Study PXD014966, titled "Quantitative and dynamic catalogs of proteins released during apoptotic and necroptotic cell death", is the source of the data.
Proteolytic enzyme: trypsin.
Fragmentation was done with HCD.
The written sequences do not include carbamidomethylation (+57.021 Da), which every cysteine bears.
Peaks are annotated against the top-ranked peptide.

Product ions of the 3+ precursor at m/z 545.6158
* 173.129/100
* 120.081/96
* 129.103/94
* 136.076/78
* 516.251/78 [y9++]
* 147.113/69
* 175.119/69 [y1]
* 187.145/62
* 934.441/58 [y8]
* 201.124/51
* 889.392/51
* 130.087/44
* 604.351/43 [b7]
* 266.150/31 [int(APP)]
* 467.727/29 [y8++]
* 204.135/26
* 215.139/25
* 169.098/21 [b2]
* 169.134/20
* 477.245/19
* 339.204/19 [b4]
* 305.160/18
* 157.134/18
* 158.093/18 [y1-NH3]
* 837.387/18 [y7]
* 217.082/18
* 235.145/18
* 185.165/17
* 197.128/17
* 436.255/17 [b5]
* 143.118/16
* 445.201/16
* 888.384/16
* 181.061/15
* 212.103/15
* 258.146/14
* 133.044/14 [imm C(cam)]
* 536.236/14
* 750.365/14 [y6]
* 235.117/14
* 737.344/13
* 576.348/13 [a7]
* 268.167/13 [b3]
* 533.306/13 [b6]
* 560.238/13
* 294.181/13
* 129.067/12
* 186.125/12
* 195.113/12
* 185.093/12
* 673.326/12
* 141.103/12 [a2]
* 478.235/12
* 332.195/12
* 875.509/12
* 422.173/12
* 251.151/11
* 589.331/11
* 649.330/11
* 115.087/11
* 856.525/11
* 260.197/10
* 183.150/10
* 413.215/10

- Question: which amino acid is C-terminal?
  Arginine, R.

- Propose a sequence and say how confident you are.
  PAVAPPAPPSSSQLCR
Confidence: secure

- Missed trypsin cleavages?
  None were missed.

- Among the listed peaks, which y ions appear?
  y1, y6, y7, y8 and y9.

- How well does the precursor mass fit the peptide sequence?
  The m/z should be 545.6155 in theory, so the error is +0.6 ppm.